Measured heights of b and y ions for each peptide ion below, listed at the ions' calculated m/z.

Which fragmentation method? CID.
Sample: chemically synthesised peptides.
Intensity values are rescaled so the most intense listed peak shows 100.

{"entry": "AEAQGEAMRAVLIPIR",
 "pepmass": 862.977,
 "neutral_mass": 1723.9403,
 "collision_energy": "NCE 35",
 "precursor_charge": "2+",
 "mz": [762.94, 1139.71, 586.25, 1340.70, 570.36, 1550.84, 385.26, 781.53, 1227.61, 710.49, 611.42, 498.34, 944.43, 1114.53, 727.42, 663.39, 827.46, 788.32, 508.23, 1015.46, 614.31, 657.28, 557.77, 937.63, 634.88, 719.38, 534.84, 775.92, 472.72, 1437.75, 288.20, 469.32, 1068.67, 400.18, 272.12, 1524.87, 457.20, 670.85, 1453.83, 1325.77, 1268.75],
 "int": [100, 35, 29, 25, 19, 11, 10, 10, 7, 6, 5, 4, 4, 3, 3, 3, 2, 2, 2, 2, 1, 1, 1, 1, 1, 1, 1, 1, 1, 1, 1, 1, 1, 1, 1, 1, 1, 1, 1, 1, 1],
 "annotation": ["y14²⁺", "y10", "b6", "b13", "y10²⁺", "b15", "y3", "y7", "b12", "y6", "y5", "y4", "b9", "b11", "y13²⁺", "y12²⁺", "y15²⁺", "b8", "b10²⁺", "b10", "b12²⁺", "b7", "b11²⁺", "y8", "y11²⁺", "b14²⁺", "y9²⁺", "b15²⁺", "b9²⁺", "b14", "y2", "y8²⁺", "y9", "b4", "b3", "y14", "b5", "b13²⁺", "y13", "y12", "y11"]}

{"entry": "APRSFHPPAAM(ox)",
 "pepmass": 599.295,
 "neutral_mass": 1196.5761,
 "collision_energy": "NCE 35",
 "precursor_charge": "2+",
 "mz": [696.36, 502.23, 516.77, 481.25, 559.30, 405.18, 793.41, 515.25, 1032.54, 445.74, 397.21, 237.09, 639.29, 325.20, 873.39, 961.50, 412.23, 1029.49, 437.20, 786.36, 348.68, 308.13, 320.15, 280.15, 890.46, 169.10],
 "int": [100, 81, 30, 13, 6, 5, 5, 4, 3, 3, 2, 2, 1, 1, 1, 1, 1, 1, 1, 1, 1, 1, 1, 1, 1, 1],
 "annotation": ["b6", "y5", "b10²⁺", "b9²⁺", "b5", "y4", "b7", "y9²⁺", "b10", "b8²⁺", "b7²⁺", "y2", "y6", "b3", "y8", "b9", "b4", "y9", "y8²⁺", "y7", "b6²⁺", "y3", "y6²⁺", "b5²⁺", "b8", "b2"]}

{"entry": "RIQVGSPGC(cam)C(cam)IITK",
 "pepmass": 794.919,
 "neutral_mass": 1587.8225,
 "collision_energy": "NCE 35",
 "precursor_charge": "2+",
 "mz": [1341.68, 641.37, 1228.59, 948.46, 1115.51, 721.87, 497.32, 955.48, 1442.72, 361.24, 558.26, 248.16, 614.80, 398.23, 398.25, 554.34, 1092.52, 671.34, 634.36, 1191.59, 1035.50, 474.33, 474.74, 596.30, 738.43, 478.24, 851.41, 546.76, 270.19, 1432.73, 518.25, 1319.64, 660.33, 426.21, 369.72, 716.87, 795.45],
 "int": [100, 99, 71, 52, 31, 29, 26, 26, 23, 22, 21, 19, 18, 18, 18, 15, 13, 12, 10, 8, 7, 7, 7, 6, 5, 5, 5, 4, 3, 2, 2, 2, 2, 2, 1, 1, 1],
 "annotation": ["b12", "b6", "b11", "y8", "b10", "b13²⁺", "b4", "b9", "b13", "y3", "b10²⁺", "y2", "b11²⁺", "b8²⁺", "b3", "b5", "y10", "b12²⁺", "y5", "y11", "y9", "y4", "y8²⁺", "y11²⁺", "b7", "b9²⁺", "y7", "y10²⁺", "b2", "y13", "y9²⁺", "y12", "y12²⁺", "y7²⁺", "b7²⁺", "y13²⁺", "b8"]}

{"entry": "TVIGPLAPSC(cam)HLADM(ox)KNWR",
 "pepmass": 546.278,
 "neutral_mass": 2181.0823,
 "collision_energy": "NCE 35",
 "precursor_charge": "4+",
 "mz": [623.63, 623.83, 604.63, 765.85, 201.12, 375.69, 534.58, 801.37, 716.87, 717.32, 468.72, 525.26, 581.37, 314.21, 694.35, 371.23, 652.40, 661.33, 433.20, 750.37, 603.34, 475.24, 673.81, 934.95, 569.96, 857.91, 572.28, 906.44, 670.00, 468.28, 567.29, 449.54, 593.79, 361.20, 175.12, 659.35, 250.80, 790.38, 396.20, 302.17, 749.46, 996.52, 836.49, 854.43, 289.14, 238.12, 181.10, 911.45],
 "int": [100, 100, 63, 29, 19, 12, 12, 7, 6, 6, 6, 5, 5, 4, 4, 4, 4, 2, 2, 2, 2, 1, 1, 1, 1, 1, 1, 1, 1, 1, 1, 1, 1, 1, 1, 1, 1, 1, 1, 1, 1, 1, 1, 1, 1, 1, 1, 1],
 "annotation": ["y16³⁺", "b12²⁺", "y15³⁺", "y12²⁺", "b2", "y5²⁺", "y13³⁺", "y13²⁺", "b14²⁺", "y11²⁺", "y7²⁺", "y8²⁺", "b6", "b3", "y18³⁺", "b4", "b7", "y17³⁺", "y6²⁺", "y5", "y4", "y3", "y10²⁺", "y16²⁺", "b16³⁺", "y14²⁺", "y14³⁺", "y15²⁺", "b18³⁺", "b5", "b11²⁺", "y10³⁺", "y9²⁺", "y2", "y1", "b13²⁺", "y5³⁺", "b15²⁺", "y9³⁺", "y4²⁺", "b8", "b10", "b9", "b16²⁺", "y6³⁺", "y3²⁺", "y2²⁺", "b17²⁺"]}